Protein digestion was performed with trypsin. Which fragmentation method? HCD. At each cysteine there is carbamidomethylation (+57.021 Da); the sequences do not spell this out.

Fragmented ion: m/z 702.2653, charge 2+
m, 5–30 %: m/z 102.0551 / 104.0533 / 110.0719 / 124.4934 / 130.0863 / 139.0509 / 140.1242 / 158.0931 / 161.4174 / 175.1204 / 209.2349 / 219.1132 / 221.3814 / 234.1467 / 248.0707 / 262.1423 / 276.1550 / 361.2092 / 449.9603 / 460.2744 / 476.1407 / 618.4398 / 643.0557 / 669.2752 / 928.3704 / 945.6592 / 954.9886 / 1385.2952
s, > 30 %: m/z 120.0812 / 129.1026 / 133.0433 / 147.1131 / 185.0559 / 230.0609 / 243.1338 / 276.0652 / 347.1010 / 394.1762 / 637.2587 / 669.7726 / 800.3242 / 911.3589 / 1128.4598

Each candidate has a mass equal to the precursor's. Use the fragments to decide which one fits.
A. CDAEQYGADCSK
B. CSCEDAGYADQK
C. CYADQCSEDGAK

A (CDAEQYGADCSK).

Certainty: 0.99
Peaks accounted for:
| m/z | ion |
|---|---|
| 102.0551 | immonium E |
| 129.1026 | y1-H2O |
| 130.0863 | y1-NH3 |
| 133.0433 | a1 |
| 147.1131 | y1 |
| 234.1467 | y2 |
| 248.0707 | a2 |
| 276.0652 | b2 |
| 347.1010 | b3 |
| 394.1762 | y3 |
| 476.1407 | b4 |
| 637.2587 | y6 |
| 800.3242 | y7 |
| 911.3589 | y8-NH3 |
| 928.3704 | y8 |
| 1128.4598 | y10 |